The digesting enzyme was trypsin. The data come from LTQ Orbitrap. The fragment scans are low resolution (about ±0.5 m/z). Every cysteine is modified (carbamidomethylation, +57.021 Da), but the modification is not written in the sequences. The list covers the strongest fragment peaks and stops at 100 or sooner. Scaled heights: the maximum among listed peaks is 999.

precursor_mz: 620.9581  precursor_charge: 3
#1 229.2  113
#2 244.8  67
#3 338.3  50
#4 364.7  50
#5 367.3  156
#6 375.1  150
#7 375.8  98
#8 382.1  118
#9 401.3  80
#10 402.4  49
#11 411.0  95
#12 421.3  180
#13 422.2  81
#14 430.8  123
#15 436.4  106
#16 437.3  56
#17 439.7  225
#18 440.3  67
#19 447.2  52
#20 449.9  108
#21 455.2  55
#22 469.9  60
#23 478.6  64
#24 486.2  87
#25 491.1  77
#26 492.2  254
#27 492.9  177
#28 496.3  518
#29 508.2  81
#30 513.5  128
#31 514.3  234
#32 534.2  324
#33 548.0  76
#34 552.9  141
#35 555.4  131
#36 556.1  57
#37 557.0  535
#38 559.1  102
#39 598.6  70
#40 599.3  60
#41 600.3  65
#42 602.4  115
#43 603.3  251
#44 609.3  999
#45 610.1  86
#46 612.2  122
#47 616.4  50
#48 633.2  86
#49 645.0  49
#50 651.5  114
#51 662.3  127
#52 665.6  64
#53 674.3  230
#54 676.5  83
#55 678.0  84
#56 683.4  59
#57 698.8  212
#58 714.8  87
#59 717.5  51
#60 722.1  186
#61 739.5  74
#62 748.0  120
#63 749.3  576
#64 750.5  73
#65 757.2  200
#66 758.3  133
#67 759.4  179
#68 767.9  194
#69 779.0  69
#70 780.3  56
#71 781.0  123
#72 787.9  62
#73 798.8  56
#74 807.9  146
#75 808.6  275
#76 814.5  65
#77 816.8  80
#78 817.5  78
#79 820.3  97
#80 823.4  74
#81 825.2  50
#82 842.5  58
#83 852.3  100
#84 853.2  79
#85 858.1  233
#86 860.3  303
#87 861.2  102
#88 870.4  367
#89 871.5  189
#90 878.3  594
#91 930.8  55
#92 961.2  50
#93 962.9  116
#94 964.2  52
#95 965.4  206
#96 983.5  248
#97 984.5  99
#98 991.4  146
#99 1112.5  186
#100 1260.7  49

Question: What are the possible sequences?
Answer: LDATLDQLIESQS(ph)YGK - 0.98

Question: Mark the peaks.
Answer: b2 = 229.2; y3 = 367.3; y6++ = 375.1; b4 = 401.3; y7++ = 439.7; y8-H3PO4++ = 447.2; b9++ = 492.2; y8++ = 496.3; b5 = 514.3; y4 = 534.2; y9++ = 552.9; b10++ = 557.0; b11++ = 600.3; y5 = 662.3; y11++ = 674.3; b13-H3PO4++ = 698.8; b13++ = 748.0; y6 = 749.3; y6 M+1 = 750.5; b7 = 757.2; y14-H3PO4++ = 767.9; y14++ = 816.8; b15++ = 858.1; y7-H2O = 860.3; y7-H2O M+1 = 861.2; b8 = 870.4; b8 M+1 = 871.5; y7 = 878.3; b9 = 983.5; b9 M+1 = 984.5; y8 = 991.4; b10 = 1112.5

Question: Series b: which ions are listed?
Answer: b2, b4, b5, b7, b8, b9, b10, b11, b13 and b15.

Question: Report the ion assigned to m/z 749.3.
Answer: Peak m/z 749.3 -> y6: the last 6 residues (SQSYGK), charge 1+.

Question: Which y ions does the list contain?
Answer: y3, y4, y5, y6, y7, y8, y9, y11 and y14.

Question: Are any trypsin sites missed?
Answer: The peptide contains none.